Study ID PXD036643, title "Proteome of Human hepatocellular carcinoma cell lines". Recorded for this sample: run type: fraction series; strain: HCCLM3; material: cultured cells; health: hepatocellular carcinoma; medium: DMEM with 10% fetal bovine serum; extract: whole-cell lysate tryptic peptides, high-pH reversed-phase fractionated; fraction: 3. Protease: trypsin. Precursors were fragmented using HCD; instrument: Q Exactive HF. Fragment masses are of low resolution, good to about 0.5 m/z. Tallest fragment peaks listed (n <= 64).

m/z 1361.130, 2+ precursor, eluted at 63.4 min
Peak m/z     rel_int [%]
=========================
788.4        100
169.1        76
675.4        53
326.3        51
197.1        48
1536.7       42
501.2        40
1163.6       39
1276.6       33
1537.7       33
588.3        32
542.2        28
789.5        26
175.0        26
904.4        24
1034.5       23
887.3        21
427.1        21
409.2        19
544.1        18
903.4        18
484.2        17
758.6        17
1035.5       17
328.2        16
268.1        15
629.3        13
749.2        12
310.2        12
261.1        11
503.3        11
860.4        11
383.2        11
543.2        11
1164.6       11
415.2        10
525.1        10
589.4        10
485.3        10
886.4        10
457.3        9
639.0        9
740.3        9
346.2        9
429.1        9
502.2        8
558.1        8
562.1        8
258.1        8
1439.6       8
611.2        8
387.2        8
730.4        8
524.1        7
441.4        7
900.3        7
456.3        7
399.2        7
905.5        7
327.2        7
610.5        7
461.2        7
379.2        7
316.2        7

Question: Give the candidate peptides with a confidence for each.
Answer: GIPVETDSEEQPYLEMDLSSPQTR - 0.99

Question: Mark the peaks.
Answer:
y1 +R	175.0
y4 +PQT	501.2
y5 +S	588.3
y6 +S	675.4
y7 +L	788.4
y8 +D	903.4
y9 +M	1034.5
y10 +E	1163.6
y11 +L	1276.6
y12 +Y	1439.6
y13 +P	1536.7
b3 +GIP	268.1
y2-H2O	258.1
y3-NH3	387.2
y4-NH3	484.2
y8-NH3	886.4
a9	900.3
y4 isotope	502.2
y5 isotope	589.4
y7 isotope	789.5
y9 isotope	1035.5
y10 isotope	1164.6
y13 isotope	1537.7

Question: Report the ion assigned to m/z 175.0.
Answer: m/z: 175.0 | Ion: y1 | Description: the last residue (R), charge 1+

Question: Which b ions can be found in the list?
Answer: b3.

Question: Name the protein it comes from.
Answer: Caspase-8 (CASP8, Q14790), residues 368 to 391.

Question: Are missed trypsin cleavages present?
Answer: Missed sites: 0.